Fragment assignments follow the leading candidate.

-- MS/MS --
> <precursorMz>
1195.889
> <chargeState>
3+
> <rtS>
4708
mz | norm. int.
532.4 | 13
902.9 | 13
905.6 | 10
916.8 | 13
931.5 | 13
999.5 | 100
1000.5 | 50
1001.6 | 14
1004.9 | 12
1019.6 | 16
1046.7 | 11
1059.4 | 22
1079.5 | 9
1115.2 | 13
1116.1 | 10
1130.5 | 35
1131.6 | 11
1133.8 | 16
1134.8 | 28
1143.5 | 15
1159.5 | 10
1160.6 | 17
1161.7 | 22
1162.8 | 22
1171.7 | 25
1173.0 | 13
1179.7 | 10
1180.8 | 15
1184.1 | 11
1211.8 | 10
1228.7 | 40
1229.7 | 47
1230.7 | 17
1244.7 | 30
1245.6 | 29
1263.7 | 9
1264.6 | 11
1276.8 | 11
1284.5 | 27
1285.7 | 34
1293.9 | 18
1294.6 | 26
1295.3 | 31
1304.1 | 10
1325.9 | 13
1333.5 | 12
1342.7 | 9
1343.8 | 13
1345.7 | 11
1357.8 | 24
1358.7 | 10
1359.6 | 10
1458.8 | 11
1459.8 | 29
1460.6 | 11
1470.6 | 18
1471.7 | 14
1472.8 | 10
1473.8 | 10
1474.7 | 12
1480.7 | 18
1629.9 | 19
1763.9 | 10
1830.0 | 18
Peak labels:
999.5,y8
1130.5,y9 +M
1244.7,y10 +N
1357.8,y11 +L
1284.5,y21 2+
1019.6,b9
1115.2,b19 2+
1171.7,b20 2+ +L
1228.7,b21 2+ +N
1294.6,b22 2+ +M
1342.7,b23 2+ +P
1162.8,y19 2+ or b20-H2O 2+
1470.6,y12 or y24-H2O 2+
1000.5,y8 M+1
1131.6,y9 M+1
1245.6,y10 M+1
1358.7,y11 M+1
Best hit: ADAQQN[+0.9840]KFN[+0.9840]KDQQSAFYEILNMPNLNEEQR
Est. probability: 15%
Other candidates: ADAQQ[+0.9840]N[+0.9840]KFNKDQQSAFYEILNMPNLNEEQR (prob. 10%); ADAQ[+0.9840]QN[+0.9840]KFNKDQQSAFYEILNMPNLNEEQR (prob. 10%); ADAQ[+0.9840]QNKFN[+0.9840]KDQQSAFYEILNMPNLNEEQR (prob. 5%)
Measured neutral mass: 3584.645 Da

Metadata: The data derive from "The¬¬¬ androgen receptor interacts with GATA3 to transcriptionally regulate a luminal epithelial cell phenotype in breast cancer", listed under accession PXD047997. The sample comes from Homo sapiens. Recorded for this sample: material: breast cancer cell line chromatin; extract: chromatin immunoprecipitation (RIME). Proteolysis: trypsin. Acquisition details: instrument LTQ Orbitrap Velos, fragmentation CID. Fragment masses are of low resolution, good to about 0.5 m/z.